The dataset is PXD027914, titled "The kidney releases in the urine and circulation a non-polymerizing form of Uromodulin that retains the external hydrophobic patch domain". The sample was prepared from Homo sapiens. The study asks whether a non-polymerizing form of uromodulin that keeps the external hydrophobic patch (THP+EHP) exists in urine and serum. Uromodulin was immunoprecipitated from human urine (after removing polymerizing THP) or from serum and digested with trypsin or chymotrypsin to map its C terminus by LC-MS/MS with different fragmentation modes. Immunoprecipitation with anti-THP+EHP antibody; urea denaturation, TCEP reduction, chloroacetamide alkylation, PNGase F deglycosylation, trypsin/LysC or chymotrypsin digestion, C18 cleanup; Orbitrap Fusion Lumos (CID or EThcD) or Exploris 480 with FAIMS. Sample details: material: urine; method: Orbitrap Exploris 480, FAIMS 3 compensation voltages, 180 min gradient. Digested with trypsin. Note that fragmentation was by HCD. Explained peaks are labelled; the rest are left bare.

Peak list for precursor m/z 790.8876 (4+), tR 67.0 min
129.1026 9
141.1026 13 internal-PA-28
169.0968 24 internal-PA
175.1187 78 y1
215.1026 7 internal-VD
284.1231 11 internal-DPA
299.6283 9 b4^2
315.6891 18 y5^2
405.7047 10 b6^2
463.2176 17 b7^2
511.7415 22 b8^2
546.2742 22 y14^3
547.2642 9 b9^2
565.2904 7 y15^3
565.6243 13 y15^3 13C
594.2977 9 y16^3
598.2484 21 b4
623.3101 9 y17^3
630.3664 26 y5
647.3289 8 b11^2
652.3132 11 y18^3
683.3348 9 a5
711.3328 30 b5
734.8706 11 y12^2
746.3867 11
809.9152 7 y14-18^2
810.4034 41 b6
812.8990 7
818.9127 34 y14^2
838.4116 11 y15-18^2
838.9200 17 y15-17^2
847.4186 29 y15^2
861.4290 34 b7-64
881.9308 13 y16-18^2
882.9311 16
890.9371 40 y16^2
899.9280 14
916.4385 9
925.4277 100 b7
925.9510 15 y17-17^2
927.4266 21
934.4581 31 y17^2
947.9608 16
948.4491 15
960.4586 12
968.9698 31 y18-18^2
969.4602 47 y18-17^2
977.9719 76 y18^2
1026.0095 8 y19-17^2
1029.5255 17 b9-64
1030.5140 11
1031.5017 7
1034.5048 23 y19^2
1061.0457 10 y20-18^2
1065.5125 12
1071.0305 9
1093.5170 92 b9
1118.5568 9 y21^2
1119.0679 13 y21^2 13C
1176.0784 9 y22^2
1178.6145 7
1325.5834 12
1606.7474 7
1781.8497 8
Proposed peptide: RYMM(ox)IVDPAISSSGPAGSYRPYDEGLRR 0.55; or RYM(ox)MIVDPAISSSGPAGSYRPYDEGLRR 0.40
Source protein: Lysosomal alpha-glucosidase (GAA, P10253) | Residues: 437-464 | Protein's organism: Homo sapiens | Neutral mass: 3159.521 Da